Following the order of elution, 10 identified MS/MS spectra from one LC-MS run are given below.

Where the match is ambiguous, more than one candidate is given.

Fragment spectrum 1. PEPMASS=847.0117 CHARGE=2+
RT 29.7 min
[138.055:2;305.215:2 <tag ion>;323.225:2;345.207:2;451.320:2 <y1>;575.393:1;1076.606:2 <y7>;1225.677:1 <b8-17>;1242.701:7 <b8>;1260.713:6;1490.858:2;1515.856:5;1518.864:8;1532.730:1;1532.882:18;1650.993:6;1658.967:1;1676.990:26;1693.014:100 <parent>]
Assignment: (tmtpro)-RRPGGWVEK(tmtpro) (probable)
Mods: a TMTpro tag on the N-terminus and a TMTpro tag on K9; Elemental formula: C64[13C]14H127N19[15N]4O18; Protein's organism: Rattus norvegicus

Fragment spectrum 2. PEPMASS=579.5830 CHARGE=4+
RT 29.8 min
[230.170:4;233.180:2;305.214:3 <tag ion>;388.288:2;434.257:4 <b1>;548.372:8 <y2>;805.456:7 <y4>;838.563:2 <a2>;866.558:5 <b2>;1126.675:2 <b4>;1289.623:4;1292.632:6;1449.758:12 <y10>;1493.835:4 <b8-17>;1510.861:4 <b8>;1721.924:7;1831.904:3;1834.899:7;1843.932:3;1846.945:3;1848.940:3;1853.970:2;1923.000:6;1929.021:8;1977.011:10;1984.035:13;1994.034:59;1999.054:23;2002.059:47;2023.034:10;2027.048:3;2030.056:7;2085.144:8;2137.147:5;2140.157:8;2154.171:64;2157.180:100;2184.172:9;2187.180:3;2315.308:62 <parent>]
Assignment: (tmtpro)-EK(tmtpro)PYNGGRPC(cam)PK(tmtpro) (probable)
Mods: a TMTpro tag on the N-terminus, a TMTpro tag on K2, carbamidomethylation on C10 and a TMTpro tag on K12; Elemental formula: C84[13C]21H170N22[15N]6O27S; Protein's organism: Rattus norvegicus

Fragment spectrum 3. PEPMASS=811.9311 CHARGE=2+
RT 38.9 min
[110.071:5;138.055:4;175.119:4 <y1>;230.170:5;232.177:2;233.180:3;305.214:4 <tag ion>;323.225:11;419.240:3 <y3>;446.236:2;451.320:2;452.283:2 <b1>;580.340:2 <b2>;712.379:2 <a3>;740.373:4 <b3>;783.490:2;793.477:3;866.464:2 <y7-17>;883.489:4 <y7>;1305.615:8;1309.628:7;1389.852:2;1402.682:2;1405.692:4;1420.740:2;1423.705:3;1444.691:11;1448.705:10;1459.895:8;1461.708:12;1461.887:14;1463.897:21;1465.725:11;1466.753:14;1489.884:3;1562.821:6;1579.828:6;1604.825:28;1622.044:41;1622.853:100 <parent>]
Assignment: (tmtpro)-FQC(cam)PPNRPFR (probable)
Mods: a TMTpro tag on the N-terminus and carbamidomethylation on C3; Elemental formula: C67[13C]7H112N20[15N]2O17S; Protein's organism: Rattus norvegicus

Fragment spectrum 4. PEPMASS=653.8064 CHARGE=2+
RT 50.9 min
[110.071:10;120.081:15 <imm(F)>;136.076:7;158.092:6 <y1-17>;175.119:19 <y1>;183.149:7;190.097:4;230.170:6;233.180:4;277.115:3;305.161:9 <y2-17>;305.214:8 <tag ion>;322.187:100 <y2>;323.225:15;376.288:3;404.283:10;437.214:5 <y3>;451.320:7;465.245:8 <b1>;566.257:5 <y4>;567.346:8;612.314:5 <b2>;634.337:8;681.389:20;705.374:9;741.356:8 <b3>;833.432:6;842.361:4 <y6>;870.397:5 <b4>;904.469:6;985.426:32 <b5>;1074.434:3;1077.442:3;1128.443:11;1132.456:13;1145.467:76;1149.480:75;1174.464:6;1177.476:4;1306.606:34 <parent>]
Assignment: (tmtpro)-C(cam)FEEDFR (secure)
Mods: a TMTpro tag on the N-terminus and carbamidomethylation on C1; Elemental formula: C51[13C]7H84N12[15N]2O18S; Protein's organism: Rattus norvegicus

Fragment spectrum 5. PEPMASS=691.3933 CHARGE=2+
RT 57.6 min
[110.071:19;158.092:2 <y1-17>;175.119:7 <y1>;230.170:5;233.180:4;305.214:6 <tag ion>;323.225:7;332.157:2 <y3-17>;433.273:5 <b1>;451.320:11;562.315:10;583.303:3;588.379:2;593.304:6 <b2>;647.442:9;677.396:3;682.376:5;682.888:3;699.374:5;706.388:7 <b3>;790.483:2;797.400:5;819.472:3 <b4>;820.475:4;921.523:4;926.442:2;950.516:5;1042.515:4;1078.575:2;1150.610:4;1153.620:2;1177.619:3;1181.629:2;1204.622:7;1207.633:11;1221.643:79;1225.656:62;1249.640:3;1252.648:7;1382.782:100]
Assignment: (tmtpro)-QC(cam)LLTLSSR (probable)
Mods: a TMTpro tag on the N-terminus and carbamidomethylation on C2; Elemental formula: C52[13C]7H105N15[15N]2O18S; Protein's organism: Rattus norvegicus

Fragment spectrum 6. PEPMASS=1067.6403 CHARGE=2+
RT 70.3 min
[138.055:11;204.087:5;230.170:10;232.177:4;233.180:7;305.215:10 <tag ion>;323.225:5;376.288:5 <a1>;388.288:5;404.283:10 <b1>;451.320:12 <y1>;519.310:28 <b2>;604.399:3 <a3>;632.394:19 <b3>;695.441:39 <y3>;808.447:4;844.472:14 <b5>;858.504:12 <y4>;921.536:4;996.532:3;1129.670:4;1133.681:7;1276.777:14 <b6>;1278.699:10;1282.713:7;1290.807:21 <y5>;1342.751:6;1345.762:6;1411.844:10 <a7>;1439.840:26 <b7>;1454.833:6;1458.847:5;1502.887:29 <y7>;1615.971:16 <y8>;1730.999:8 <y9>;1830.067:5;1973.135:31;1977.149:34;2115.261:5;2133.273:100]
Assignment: (tmtpro)-VDLPDK(tmtpro)YPFK(tmtpro) (secure)
Mods: a TMTpro tag on the N-terminus, a TMTpro tag on K6 and a TMTpro tag on K10; Elemental formula: C83[13C]21H163N15[15N]6O25

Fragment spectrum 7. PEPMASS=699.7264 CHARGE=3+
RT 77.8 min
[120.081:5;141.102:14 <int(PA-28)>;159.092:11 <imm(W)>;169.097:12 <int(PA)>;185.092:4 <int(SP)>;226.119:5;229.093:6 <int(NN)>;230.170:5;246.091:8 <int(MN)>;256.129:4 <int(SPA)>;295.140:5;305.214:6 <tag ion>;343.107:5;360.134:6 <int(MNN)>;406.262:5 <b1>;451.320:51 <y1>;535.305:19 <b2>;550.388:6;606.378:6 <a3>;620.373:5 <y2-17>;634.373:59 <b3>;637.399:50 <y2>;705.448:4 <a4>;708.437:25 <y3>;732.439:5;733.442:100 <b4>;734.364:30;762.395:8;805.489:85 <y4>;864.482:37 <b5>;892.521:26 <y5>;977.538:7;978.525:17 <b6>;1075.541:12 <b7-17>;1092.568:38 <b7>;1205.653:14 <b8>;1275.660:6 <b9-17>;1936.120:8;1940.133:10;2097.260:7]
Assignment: (tmtpro)-TEVVMNNLSPAWK(tmtpro) (secure)
Mods: a TMTpro tag on the N-terminus and a TMTpro tag on K13; Elemental formula: C82[13C]14H155N19[15N]4O26S; Protein's organism: Rattus norvegicus

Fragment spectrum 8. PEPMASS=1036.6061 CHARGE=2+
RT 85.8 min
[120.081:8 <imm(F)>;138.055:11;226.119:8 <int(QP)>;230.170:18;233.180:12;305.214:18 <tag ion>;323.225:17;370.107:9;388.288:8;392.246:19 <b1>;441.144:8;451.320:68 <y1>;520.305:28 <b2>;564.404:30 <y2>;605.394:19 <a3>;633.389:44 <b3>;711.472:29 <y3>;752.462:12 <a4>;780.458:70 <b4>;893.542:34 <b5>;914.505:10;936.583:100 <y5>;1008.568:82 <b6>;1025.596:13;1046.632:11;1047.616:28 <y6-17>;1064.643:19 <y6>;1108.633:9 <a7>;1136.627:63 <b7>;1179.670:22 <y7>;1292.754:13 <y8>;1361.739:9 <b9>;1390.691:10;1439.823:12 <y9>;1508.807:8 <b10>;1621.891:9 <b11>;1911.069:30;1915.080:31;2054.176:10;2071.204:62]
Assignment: (tmtpro)-SQLFIDQPQFLK(tmtpro) (secure)
Mods: a TMTpro tag on the N-terminus and a TMTpro tag on K12; Elemental formula: C85[13C]14H156N18[15N]4O25; Protein's organism: Rattus norvegicus

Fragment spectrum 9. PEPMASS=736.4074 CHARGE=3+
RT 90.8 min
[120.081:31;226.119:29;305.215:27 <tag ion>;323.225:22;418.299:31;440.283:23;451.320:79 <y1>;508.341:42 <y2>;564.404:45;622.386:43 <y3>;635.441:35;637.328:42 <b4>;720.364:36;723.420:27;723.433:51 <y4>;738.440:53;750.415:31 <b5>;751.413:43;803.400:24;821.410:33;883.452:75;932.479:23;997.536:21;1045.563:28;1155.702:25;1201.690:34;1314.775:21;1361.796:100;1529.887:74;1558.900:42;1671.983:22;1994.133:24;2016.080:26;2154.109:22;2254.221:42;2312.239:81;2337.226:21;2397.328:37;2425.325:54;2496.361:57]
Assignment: (tmtpro)-GAM(ox)GIMLVYDITNGK(tmtpro) (probable)
Mods: a TMTpro tag on the N-terminus, oxidation on M3 and a TMTpro tag on K15; Elemental formula: C85[13C]14H165N19[15N]4O28S2

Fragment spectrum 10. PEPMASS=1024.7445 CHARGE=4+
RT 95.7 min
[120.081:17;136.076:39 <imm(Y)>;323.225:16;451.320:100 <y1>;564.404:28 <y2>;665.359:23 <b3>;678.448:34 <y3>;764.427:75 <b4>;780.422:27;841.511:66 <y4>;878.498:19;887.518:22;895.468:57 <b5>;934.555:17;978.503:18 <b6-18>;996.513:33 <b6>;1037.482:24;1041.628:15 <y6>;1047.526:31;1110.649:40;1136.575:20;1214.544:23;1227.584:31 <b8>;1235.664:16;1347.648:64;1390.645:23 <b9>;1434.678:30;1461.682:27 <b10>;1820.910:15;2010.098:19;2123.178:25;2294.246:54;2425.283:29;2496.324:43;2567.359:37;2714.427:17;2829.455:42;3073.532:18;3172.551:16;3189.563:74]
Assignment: (tmtpro)-SSWVMTC(cam)AYAP(ox)SGNYVAC(cam)GGLDNIC(cam)SIYNLK(tmtpro) (probable)
Mods: a TMTpro tag on the N-terminus, carbamidomethylation on C7, oxidation on P11, carbamidomethylation on C18, carbamidomethylation on C25 and a TMTpro tag on K31; Elemental formula: C166[13C]14H277N41[15N]4O55S4

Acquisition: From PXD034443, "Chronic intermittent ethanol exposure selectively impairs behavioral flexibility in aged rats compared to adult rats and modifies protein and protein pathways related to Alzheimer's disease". Taxonomy: Rattus norvegicus. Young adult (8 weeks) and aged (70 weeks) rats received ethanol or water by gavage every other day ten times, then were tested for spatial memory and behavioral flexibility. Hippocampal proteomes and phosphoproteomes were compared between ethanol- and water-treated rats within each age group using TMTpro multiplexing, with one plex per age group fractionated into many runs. The sample: material: hippocampus; time: aged (70 weeks old at start); tmt mix: ethanol gavage and water gavage rats; fraction: 12. Enzyme used for proteolysis: trypsin. Mass spectrometer: Q Exactive HF.